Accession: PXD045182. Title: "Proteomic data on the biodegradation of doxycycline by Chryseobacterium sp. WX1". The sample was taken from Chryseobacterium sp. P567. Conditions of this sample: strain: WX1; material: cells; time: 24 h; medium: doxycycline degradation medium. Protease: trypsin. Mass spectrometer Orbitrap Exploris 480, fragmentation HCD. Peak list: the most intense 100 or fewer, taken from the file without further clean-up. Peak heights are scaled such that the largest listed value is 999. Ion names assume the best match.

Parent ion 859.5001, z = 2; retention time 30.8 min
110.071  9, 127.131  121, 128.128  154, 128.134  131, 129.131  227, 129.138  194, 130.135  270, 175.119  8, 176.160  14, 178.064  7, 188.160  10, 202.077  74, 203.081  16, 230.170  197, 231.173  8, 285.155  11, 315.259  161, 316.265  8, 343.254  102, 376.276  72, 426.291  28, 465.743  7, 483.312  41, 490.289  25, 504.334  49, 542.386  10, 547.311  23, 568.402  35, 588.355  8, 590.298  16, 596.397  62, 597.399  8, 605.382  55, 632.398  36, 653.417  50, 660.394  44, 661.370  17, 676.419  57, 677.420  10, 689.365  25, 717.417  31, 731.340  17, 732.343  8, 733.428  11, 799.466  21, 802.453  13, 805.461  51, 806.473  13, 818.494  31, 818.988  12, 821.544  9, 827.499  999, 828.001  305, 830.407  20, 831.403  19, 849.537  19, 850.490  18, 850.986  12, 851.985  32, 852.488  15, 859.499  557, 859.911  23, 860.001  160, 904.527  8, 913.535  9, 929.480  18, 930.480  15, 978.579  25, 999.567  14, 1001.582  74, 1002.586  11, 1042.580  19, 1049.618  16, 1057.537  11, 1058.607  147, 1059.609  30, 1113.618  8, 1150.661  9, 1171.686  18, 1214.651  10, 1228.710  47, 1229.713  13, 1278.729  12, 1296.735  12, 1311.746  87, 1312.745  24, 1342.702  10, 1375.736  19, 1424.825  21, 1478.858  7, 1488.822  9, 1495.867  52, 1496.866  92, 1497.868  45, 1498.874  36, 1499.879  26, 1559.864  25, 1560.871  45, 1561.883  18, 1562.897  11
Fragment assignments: reporter = 127.131 | reporter = 128.128 | reporter = 128.134 | reporter = 129.131 | reporter = 129.138 | reporter = 130.135 | whole tag = 230.170 | whole tag 13C = 231.173 | a1+ = 315.259 | a1+ 13C = 316.265 | b1+ = 343.254 | y1+ = 376.276 | b2-CH4SO+ = 426.291 | b3-CH4SO+ = 483.312 | b2+ = 490.289 | y2+ = 504.334 | b3+ = 547.311 | y3-NH3+ = 588.355 | b4-CH4SO+ = 596.397 | b4-CH4SO+ 13C = 597.399 | y3+ = 605.382 | a4+ = 632.398 | b5-CH4SO+ = 653.417 | b4+ = 660.394 | y4+ = 676.419 | y4+ 13C = 677.420 | b5+ = 717.417 | y5+ = 805.461 | precursor-CH4SO++ = 827.499 | precursor-CH4SO++ 13C = 828.001 | b7-CH4SO+ = 849.537 | precursor-H2O++ = 850.490 | precursor-H2O++ 13C = 850.986 | precursor++ = 859.499 | precursor++ 13C = 860.001 | y6+ = 904.527 | b7+ = 913.535 | b8-CH4SO+ = 978.579 | y7+ = 1001.582 | y7+ 13C = 1002.586 | b8+ = 1042.580 | b9-CH4SO+ = 1049.618 | y8+ = 1058.607 | y8+ 13C = 1059.609 | b9+ = 1113.618 | b10-CH4SO+ = 1150.661 | y9+ = 1171.686 | y10+ = 1228.710 | y10+ 13C = 1229.713 | b11-CH4SO+ = 1278.729 | y11-CH4SO+ = 1311.746 | y11-CH4SO+ 13C = 1312.745 | y11+ = 1375.736
Proposed peptides:
#1 (tmt)-IM(ox)GIGPVEATQK(tmt)	confident
PTMs: a TMT 6/10/11-plex tag on the N-terminus, oxidation on M2 and a TMT 6/10/11-plex tag on K12
Explained intensity: 83%
Precursor neutral mass: 1716.986 Da